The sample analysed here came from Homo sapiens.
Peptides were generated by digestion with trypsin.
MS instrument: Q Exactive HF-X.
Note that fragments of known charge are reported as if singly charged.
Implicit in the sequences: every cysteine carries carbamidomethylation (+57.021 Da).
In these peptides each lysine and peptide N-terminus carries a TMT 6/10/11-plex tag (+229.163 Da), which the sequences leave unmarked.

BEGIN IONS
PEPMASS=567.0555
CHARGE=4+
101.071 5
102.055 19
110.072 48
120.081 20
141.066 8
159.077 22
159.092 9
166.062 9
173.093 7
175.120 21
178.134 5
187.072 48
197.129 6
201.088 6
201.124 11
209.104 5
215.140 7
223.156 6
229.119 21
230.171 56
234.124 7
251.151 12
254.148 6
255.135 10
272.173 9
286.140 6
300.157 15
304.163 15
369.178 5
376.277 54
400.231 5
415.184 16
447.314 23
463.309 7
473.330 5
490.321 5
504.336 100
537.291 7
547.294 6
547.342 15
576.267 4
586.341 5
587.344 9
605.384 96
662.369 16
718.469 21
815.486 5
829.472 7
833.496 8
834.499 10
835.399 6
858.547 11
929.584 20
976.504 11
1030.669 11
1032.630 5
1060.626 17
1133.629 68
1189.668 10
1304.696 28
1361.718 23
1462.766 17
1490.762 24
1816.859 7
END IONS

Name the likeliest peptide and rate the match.
AAKEAMEDGEIDGNK
Reliability: 0.99
Other candidates: -

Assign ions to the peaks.
376.277 -> y1 +K; 490.321 -> y2 +N; 547.342 -> y3 +G; 662.369 -> y4 +D; 858.547 -> b4; 929.584 -> b5 +A; 1060.626 -> b6 +M; 1189.668 -> b7 +E; 1304.696 -> b8 +D; 1361.718 -> b9 +G; 1490.762 -> b10 +E; 1032.630 -> a6; 1462.766 -> a10; 286.140 -> int. IDG; 300.157 -> int. GEI; 415.184 -> int. DGEI; 102.055 -> Imm-E; 230.171 -> whole tag

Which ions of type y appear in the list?
y1, y2, y3 and y4.

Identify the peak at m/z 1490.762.
What appears at m/z 1490.762 is b10, namely the first 10 residues (AAKEAMEDGE), charge 1+.